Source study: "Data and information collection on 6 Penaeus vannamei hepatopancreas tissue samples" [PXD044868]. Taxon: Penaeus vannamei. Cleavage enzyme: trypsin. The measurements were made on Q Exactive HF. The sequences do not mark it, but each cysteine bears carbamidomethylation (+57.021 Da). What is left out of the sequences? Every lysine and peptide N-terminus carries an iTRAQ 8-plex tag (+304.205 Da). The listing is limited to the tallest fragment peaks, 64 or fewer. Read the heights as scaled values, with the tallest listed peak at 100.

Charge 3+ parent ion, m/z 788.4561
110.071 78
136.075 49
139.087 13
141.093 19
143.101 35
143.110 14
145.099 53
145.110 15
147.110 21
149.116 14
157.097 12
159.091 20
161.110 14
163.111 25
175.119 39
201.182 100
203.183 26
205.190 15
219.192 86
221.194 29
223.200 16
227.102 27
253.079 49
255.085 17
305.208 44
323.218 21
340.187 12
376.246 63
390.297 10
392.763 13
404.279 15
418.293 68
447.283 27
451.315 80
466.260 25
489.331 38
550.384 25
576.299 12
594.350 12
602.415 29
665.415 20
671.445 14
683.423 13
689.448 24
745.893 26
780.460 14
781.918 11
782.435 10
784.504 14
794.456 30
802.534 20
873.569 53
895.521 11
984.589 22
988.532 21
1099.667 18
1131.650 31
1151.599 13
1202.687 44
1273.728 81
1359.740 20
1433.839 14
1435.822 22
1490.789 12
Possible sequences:
* LAISIAPEIYGHEDVK | 0.99
Molecular formula: C94[13C]14H175N25[15N]2O31; Calculated monoisotopic mass: 2362.3358 Da; Precursor error: +4.5 ppm; Share of listed intensity explained: 37%; Bond coverage: 14 of 15; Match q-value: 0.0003; Protein match: DNA replication licensing factor MCM7 (MCM7, A0A3R7QWK7); Protein positions: 338-353; Taxon: Penaeus vannamei; Residues the ladder does not order: P7-E8
Interpreted peaks: 110.071 (imm H), 136.075 (imm Y), 340.187 (internal PEI), 390.297 (a1+), 418.293 (b1+), 451.315 (y1+), 466.260 (y5++), 489.331 (b2+), 550.384 (y2+), 576.299 (y7++), 602.415 (b3+), 665.415 (y3+), 671.445 (b4-H2O+), 689.448 (b4+), 745.893 (y10++), 794.456 (y4+), 802.534 (b5+), 873.569 (b6+), 988.532 (y6+), 1099.667 (b8+), 1151.599 (y7+), 1490.789 (y10+)